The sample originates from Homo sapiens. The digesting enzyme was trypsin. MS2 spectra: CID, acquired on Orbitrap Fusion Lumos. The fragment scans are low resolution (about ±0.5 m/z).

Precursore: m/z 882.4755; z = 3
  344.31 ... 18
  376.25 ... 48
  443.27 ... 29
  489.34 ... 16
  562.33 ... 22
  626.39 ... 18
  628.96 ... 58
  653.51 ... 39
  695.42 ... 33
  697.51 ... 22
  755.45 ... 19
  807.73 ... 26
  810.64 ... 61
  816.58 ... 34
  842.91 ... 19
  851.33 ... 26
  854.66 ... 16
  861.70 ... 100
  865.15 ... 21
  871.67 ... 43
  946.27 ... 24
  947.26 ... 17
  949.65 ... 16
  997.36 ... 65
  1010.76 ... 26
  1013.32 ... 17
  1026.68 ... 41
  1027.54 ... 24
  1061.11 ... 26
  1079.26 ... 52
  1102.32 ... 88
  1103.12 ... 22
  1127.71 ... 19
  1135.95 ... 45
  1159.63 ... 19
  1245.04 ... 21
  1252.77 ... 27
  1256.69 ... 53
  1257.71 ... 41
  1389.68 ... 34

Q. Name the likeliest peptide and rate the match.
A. [+229.1629]-NVPLPEFPEHPFQEEHLK[+229.1629]
Reliability: very strong, 99%

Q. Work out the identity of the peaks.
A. 376.25 y1, 489.34 y2, 626.39 y3, 755.45 y4, 1159.63 y7, 1256.69 y8, 628.96 y8^2, 697.51 y9^2, 810.64 y11^2, 997.36 y14^2, 1102.32 y16^2, 344.31 b1, 443.27 b2, 653.51 b4, 1026.68 b7, 562.33 b8^2, 1252.77 b9, 1389.68 b10, 695.42 b10^2, 946.27 b14^2, 1010.76 b15^2, 1079.26 b16^2, 1135.95 b17^2, 1027.54 b7 isotope, 1257.71 y8 isotope

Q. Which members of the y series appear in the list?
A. y1, y2, y3, y4, y7, y8, y9, y11, y14 and y16.

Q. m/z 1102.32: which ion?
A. The ion y16^2 accounts for m/z 1102.32: the last 16 residues (PLPEFPEHPFQEEHLK), charge 2+.

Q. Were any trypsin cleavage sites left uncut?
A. There are none.